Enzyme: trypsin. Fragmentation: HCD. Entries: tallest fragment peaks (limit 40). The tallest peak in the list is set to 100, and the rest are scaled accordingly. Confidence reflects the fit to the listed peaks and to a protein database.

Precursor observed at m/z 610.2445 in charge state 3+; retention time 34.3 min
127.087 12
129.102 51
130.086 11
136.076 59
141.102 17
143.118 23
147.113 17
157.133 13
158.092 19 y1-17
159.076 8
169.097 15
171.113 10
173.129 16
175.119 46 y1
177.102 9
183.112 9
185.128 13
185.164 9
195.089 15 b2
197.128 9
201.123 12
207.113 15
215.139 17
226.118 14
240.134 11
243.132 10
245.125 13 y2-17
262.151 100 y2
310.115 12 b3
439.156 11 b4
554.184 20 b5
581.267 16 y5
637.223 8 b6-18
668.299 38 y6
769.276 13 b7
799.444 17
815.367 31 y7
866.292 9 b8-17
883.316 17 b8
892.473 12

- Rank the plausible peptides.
  HGDEDTNNMFSGFDSR 99%